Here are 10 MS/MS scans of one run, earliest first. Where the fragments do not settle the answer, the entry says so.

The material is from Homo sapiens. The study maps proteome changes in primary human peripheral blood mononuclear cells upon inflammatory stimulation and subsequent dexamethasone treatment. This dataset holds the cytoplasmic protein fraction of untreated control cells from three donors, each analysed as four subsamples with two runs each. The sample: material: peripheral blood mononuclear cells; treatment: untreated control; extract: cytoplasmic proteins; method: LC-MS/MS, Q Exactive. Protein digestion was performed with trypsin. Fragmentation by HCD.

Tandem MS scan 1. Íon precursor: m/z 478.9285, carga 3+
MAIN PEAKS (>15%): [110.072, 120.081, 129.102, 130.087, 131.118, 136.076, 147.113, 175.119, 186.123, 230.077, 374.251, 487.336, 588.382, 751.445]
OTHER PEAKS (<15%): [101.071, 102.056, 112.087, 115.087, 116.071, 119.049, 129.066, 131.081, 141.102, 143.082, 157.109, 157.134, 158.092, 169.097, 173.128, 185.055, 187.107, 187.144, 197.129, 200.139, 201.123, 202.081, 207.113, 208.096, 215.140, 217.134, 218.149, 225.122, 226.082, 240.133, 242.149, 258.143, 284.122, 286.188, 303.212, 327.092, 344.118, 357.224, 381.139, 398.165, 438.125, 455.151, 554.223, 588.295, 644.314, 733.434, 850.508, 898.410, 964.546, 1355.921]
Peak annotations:
136.08	immonium Y
751.45	y6
175.12	y1
588.38	y5
374.25	y3
487.34	y4
230.08	internal-NN[Deamidated]
242.15	b2
200.14	internal-AK
850.51	y7
101.07	immonium Q
344.12	internal-NN[Deamidated]N
197.13	internal-TI-H2O
964.55	y8
733.43	y6-H2O
215.14	internal-TI
303.21	y2
187.14	internal-TI-CO
225.12	b2-NH3
112.09	immonium R-NH3
158.09	y1-NH3
357.22	y3-NH3
202.08	internal-NN[Deamidated]-CO
157.11	y1-H2O
286.19	y2-NH3
Interpretation: LQNN[Deamidated]NVYTIAKR - 0.50; or LQN[Deamidated]NNVYTIAKR - 0.45; or LQNNN[Deamidated]VYTIAKR - 0.05
Localization is not certain.

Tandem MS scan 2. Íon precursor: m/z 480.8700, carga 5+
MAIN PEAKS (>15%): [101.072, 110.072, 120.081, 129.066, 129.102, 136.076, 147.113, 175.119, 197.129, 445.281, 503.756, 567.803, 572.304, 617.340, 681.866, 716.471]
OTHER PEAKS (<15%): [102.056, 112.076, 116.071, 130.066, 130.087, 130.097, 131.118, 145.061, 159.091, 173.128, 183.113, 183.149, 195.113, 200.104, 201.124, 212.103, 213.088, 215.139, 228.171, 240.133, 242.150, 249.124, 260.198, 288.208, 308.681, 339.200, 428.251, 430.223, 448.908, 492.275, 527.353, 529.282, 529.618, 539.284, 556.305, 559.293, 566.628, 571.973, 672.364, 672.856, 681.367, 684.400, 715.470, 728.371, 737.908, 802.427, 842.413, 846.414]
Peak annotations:
617.34	y10++
120.08	immonium F
567.80	y9++
175.12	y1
101.07	immonium Q
503.76	y8++
681.87	y11++ isotope
556.31	b5
428.25	b4
681.37	y11++
737.91	y12++
308.68	y5++
102.06	immonium E
802.43	y13++
228.17	b2
672.86	y11-NH3++
559.29	y9-NH3++
430.22	y7++
539.28	b5-NH3
842.41	y7-NH3
492.28	y12+++
728.37	y6-NH3
339.20	b3-H2O
672.36	y11-H2O++
Interpretation: KVEAQLQELQVKFNEGERVR - 0.90
PTMs: none

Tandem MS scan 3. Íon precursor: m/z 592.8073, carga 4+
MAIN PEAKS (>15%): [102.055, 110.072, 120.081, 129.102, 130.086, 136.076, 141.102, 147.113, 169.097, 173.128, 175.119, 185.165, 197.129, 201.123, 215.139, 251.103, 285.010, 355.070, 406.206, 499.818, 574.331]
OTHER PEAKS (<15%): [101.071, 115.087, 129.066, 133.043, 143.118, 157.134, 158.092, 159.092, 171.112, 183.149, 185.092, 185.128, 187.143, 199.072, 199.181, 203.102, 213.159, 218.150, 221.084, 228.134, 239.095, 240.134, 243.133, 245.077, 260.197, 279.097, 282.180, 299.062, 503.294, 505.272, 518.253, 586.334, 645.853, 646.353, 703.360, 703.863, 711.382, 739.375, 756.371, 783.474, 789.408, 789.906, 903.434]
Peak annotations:
110.07	immonium H
120.08	immonium F
175.12	y1
102.06	immonium E
406.21	y4
282.18	internal-PAL
158.09	y1-NH3
505.27	y5
133.04	immonium C(cam)
903.43	y8
756.37	y7
Interpretation: KAPPALIDEC[Carbamidomethyl]IEKFNHVSGSR - 0.90
PTMs: carbamidomethylation on C10

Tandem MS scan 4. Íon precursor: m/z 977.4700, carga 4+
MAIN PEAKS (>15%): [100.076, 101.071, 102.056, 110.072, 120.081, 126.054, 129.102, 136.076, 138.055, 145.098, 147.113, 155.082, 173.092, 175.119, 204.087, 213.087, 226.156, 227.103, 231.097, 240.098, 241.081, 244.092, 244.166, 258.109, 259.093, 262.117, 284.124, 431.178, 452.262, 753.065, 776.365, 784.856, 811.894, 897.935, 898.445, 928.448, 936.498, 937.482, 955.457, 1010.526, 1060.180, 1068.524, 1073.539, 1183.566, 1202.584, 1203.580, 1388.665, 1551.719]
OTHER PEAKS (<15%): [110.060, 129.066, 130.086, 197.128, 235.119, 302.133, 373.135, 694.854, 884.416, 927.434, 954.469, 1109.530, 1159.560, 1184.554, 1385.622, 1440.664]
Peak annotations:
110.07	immonium H
244.17	y2
129.10	y1-H2O
284.12	b3-H2O
155.08	b2-H2O
102.06	immonium E
145.10	a2
173.09	b2
136.08	immonium Y
936.50	y8
259.09	internal-EE
898.45	y16++ isotope
231.10	internal-TE
241.08	internal-EE-H2O
226.16	y2-H2O
1073.54	y9
244.09	internal-DQ
101.07	immonium Q
147.11	y1
897.94	y16++
258.11	internal-QE
213.09	internal-TE-H2O
227.10	internal-EP
431.18	b4
1388.67	y12
811.89	y14++
240.10	internal-QE-H2O
1203.58	y10 isotope
452.26	y4
1202.58	y10
373.14	internal-DQE
954.47	y17++
130.09	y1-NH3
1385.62	b13
694.85	y12++
302.13	b3
235.12	internal-HP
Interpretation: ATEEPEDVRSEAALDQEQITAAYSVEHNQLEAHPK isolated at M+1 - 0.90
PTMs: none

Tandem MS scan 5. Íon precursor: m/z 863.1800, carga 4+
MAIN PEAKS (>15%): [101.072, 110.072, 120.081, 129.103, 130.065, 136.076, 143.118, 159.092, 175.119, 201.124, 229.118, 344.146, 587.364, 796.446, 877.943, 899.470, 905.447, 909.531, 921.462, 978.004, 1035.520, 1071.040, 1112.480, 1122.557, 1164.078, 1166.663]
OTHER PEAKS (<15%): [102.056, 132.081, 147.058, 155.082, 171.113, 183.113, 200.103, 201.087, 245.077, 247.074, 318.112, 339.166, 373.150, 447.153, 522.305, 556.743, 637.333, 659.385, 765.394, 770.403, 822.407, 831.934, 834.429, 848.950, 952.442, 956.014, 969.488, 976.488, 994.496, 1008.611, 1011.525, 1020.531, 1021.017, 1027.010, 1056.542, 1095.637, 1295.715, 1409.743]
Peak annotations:
159.09	immonium W
587.36	y5
1035.52	y17++
921.46	y15++
978.00	y16++
201.12	internal-VT
1071.04	y18++
175.12	y1
1122.56	b11
229.12	internal-DL
110.07	immonium H
143.12	a2
877.94	y14++
120.08	immonium F
101.07	immonium Q
1164.08	y19++
136.08	immonium Y
905.45	b9-H2O
994.50	b10
245.08	internal-ED
822.41	b8
171.11	b2
102.06	immonium E
770.40	y12++
976.49	b10-H2O
969.49	y16-NH3++
183.11	internal-VT-H2O
637.33	b6
765.39	b7
522.31	b5
1027.01	y17-NH3++
373.15	internal-WAD
200.10	internal-AQ
834.43	y13++
Interpretation: AVTLHDQGTAQWADLSSQFYLREEDIGKNR isolated at M+1 - 0.90
PTMs: none

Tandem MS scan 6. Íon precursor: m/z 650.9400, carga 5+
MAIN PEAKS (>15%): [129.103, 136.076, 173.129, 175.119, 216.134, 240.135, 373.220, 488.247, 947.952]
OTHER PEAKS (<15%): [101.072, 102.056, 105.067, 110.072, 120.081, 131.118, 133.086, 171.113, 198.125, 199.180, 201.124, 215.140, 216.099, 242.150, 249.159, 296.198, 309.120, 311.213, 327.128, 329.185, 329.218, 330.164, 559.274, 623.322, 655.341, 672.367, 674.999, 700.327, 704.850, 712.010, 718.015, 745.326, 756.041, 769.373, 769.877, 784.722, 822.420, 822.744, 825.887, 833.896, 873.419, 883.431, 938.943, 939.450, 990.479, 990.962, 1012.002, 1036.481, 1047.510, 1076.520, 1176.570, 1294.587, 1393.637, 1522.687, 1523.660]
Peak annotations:
373.22	y3
175.12	y1
173.13	internal-LS-CO
947.95	y15++
136.08	immonium Y
216.13	b2
488.25	y4
833.90	y13++
883.43	y14++
120.08	immonium F
216.10	internal-QS
201.12	internal-LS
784.72	y19+++
559.27	y9++
242.15	internal-LQ
672.37	b6
102.06	immonium E
675.00	y16+++
1012.00	y16++
329.19	internal-LQS
704.85	y11++
1076.52	y17++
329.22	b3
623.32	y10++
101.07	immonium Q
769.88	y12++ isotope
769.37	y12++
822.42	y20+++
718.02	y17+++
939.45	y15-H2O++ isotope
330.16	internal-SLE
655.34	b6-NH3
700.33	y6
1176.57	y19++
198.13	b2-H2O
938.94	y15-H2O++
Interpretation: SKLQSQLLSLEKEVEEYKNFRPDDPTR isolated at M+1 - 0.90
PTMs: none

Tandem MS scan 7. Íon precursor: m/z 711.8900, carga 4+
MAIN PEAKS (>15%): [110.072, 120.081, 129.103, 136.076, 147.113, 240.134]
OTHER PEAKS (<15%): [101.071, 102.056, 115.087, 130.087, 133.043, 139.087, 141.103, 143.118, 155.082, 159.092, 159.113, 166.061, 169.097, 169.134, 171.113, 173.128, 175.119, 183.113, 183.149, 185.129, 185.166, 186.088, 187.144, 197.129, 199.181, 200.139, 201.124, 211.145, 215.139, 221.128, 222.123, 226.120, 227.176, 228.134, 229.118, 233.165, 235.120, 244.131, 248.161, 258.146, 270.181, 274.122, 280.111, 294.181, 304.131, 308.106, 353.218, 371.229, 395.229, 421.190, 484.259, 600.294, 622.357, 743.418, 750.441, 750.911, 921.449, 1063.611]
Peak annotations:
129.10	y1-H2O
120.08	immonium F
110.07	immonium H
240.13	b2-H2O
147.11	y1
130.09	y1-NH3
622.36	y5
102.06	a1
248.16	y2
371.23	b3
750.44	y6
353.22	b3-H2O
421.19	internal-LC[Carbamidomethyl]F
395.23	y3
1063.61	y9
743.42	y13++
258.15	b2
133.04	immonium C(cam)
Interpretation: EKLC[Carbamidomethyl]FLDKVEPHATIAEIKNLFTK - 0.90
PTMs: carbamidomethylation on C4

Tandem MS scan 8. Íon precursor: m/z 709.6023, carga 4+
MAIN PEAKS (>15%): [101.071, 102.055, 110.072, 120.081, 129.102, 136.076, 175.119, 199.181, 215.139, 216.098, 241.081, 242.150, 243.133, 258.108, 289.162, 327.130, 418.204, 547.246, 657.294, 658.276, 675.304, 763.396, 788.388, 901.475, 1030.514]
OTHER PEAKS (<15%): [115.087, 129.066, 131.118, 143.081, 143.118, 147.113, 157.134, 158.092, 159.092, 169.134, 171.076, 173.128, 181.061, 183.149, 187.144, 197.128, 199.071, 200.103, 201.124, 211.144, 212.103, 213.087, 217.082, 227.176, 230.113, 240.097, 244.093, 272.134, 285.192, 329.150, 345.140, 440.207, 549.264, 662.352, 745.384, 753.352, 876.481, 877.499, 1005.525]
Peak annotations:
675.30	y5
788.39	y6
547.25	y4
120.08	immonium F
175.12	y1
289.16	y2
418.20	y3
658.28	y5-NH3
101.07	immonium Q
102.06	immonium E
763.40	b7
901.48	y7
216.10	internal-SQ
657.29	y5-H2O
242.15	internal-QL
327.13	internal-ESQ-H2O
215.14	b2
1030.51	y8
258.11	internal-QE
243.13	internal-LE
199.18	internal-LL-CO
197.13	b2-H2O
199.07	internal-ES-H2O
230.11	internal-TQ
345.14	internal-ESQ
876.48	b8
244.09	internal-QD
272.13	y2-NH3
212.10	internal-TQ-H2O
187.14	a2
329.15	y5-H2O++
745.38	b7-H2O
217.08	internal-ES
158.09	y1-NH3
227.18	internal-LL
240.10	internal-QE-H2O
1005.53	b9
Interpretation: LTKDFSALESQLQDTQELLQEENR - 0.90
PTMs: none

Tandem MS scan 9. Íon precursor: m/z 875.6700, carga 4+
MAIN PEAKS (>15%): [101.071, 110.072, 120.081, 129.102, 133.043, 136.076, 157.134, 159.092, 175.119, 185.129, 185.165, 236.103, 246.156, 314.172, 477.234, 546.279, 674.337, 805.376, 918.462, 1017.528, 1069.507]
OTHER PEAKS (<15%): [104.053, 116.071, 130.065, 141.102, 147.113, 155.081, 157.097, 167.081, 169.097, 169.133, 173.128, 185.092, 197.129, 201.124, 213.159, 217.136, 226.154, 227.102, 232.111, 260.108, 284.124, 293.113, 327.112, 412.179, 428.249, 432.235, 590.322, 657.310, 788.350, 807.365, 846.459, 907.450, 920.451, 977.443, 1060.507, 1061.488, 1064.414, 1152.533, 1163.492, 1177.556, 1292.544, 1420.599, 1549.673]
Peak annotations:
805.38	y6
918.46	y7
1069.51	b18++
674.34	y5
175.12	y1
157.13	a2
120.08	immonium F
546.28	y4
1017.53	y8
185.13	b2
133.04	immonium C(cam)
314.17	b3
136.08	immonium Y
185.17	internal-VI-CO
477.23	b4
246.16	y2
159.09	immonium W
101.07	immonium Q
432.24	y3
185.09	internal-PS
232.11	internal-C[Carbamidomethyl]V-CO
260.11	internal-C[Carbamidomethyl]V
104.05	immonium M
167.08	internal-PS-H2O
1060.51	b18-H2O++
657.31	y5-NH3
788.35	y6-NH3
590.32	b5
157.10	internal-PS-CO
1177.56	y9
1152.53	b20-H2O++
213.16	internal-VI
293.11	internal-EY
Interpretation: ALEYLKQEVEERFNESGDPSC[Carbamidomethyl]VIMQNWAR isolated at M+1 - 0.90
PTMs: carbamidomethylation on C21

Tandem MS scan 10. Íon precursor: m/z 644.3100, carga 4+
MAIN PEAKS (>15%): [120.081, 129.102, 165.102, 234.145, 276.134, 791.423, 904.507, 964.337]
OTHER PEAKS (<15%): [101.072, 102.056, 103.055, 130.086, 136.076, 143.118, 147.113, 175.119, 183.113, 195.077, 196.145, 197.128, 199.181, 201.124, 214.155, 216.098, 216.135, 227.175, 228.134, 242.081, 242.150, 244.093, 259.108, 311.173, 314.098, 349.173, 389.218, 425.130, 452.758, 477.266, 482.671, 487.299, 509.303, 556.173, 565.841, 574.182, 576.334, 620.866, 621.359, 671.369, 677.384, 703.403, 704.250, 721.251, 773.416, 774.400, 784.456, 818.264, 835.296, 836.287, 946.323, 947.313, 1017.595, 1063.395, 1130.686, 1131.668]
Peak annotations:
120.08	immonium F
276.13	internal-FQ
234.15	y2
129.10	y1-H2O
904.51	y8
791.42	y7
199.18	internal-IL-CO
1017.60	y9
477.27	y4
102.06	immonium E
349.17	y3
227.18	internal-IL
214.16	internal-QI-CO
101.07	immonium Q
621.36	y11-NH3++
389.22	internal-FQI
147.11	y1
677.38	y6
1130.69	y10
576.33	y5
216.10	internal-NT
244.09	internal-NE
201.12	internal-TV
565.84	y10++
242.15	internal-QI
452.76	y8++
228.13	internal-LN
130.09	y1-NH3
620.87	y11-H2O++
509.30	y9++
216.14	y2-H2O
703.40	y12++
773.42	y7-H2O
183.11	internal-TV-H2O
774.40	y7-NH3
Interpretation: [Acetyl]-MEM[Oxidation]DDFNEVFQILLNTVKDSK - 0.60; or [Acetyl]-M[Oxidation]EMDDFNEVFQILLNTVKDSK - 0.40
Localization is not certain.